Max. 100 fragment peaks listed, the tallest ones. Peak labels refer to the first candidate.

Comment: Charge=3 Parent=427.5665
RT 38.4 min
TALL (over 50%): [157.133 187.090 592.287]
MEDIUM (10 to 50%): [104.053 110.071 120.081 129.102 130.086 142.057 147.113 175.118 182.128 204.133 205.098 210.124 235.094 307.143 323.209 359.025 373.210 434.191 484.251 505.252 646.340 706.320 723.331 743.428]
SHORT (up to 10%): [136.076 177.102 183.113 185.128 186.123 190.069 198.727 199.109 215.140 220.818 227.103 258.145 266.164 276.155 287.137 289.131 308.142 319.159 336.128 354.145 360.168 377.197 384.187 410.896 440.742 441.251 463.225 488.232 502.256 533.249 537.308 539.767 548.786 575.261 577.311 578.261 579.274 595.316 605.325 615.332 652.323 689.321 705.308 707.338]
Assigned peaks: 147.113 (y1 +K) | 276.155 (y2 +E) | 373.210 (y3 +P) | 502.256 (y4 +E) | 615.332 (y5 +I) | 743.428 (y6 +K) | 440.742 (y7^2 +H) | 548.786 (y9^2 +ES) | 605.325 (y10^2 +L) | 185.128 (b2 +AL) | 129.102 (y1-H2O) | 130.086 (y1-NH3) | 258.145 (y2-H2O) | 157.133 (a2) | 110.071 (imm(H))
First choice: ALESHKIEPEK
Match confidence: 99%
Modifications: none
Molecular formula: C56H93N15O19
Theoretical neutral mass: 1279.6772 Da
Error: +0.4 ppm
Backbone bonds with an ion: 9 of 10
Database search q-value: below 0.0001
Taxon: Streptococcus pneumoniae
Order not shown by the fragments: E3-S4

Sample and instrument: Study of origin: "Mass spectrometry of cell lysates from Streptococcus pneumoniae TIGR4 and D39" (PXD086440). The study's record names Streptococcus pneumoniae TIGR4 and Streptococcus pneumoniae D39. Cleaved with trypsin. Data acquired on Q Exactive HF.